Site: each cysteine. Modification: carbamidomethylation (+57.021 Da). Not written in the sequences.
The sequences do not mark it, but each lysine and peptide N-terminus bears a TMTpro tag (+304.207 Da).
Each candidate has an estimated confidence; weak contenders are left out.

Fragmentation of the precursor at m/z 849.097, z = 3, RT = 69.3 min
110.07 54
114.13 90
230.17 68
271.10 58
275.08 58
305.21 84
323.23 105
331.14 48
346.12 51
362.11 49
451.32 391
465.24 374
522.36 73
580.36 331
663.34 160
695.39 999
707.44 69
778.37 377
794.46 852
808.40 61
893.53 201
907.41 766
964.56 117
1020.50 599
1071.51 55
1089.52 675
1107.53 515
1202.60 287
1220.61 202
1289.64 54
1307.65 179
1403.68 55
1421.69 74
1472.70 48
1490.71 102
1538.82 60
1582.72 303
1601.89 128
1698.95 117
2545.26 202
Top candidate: CPTDELSLSNCAVVN[Deamidated]EK
Chance of being right: 99%
Competing matches: none found
Formula: C94[13C]14H179N23[15N]4O38S2; Calculated mass: 2544.2697 Da; Matched intensity: 82%; Backbone bonds with an ion: 15 of 16; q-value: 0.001; Protein: Vesicle-fusing ATPase (Nsf, Q9QUL6); Location: 11-27; Species: Rattus norvegicus; Precursor neutral mass: 2544.269 Da; Residues whose order the peaks leave open: P2-T3
Labelled peaks:
110.07 54 ?
114.13 90 ?
230.17 68 ?
271.10 58 ?
275.08 58 internal-NC
305.21 84 intact tag
323.23 105 ?
331.14 48 internal-CAV
346.12 51 internal-NCA
362.11 49 internal-SNC
451.32 391 y1
465.24 374 b1
522.36 73 ?
580.36 331 y2
663.34 160 b3
695.39 999 y3
707.44 69 ?
778.37 377 b4
794.46 852 y4
808.40 61 ?
893.53 201 y5
907.41 766 b5
964.56 117 y6
1020.50 599 b6
1071.51 55 ?
1089.52 675 b7-H2O
1107.53 515 b7
1202.60 287 b8-H2O
1220.61 202 b8
1289.64 54 b9-H2O
1307.65 179 b9
1403.68 55 b10-H2O
1421.69 74 b10
1472.70 48 ?
1490.71 102 ?
1538.82 60 ?
1582.72 303 ?
1601.89 128 ?
1698.95 117 ?
2545.26 202 ?

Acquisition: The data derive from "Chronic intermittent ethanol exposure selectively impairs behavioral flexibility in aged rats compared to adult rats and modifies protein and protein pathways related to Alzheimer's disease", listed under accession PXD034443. Material from Rattus norvegicus was analysed. The sample: material: hippocampus; time: aged (70 weeks old at start); tmt mix: ethanol gavage and water gavage rats; fraction: 15. Proteolysis was carried out with trypsin. Spectra were acquired on Q Exactive HF.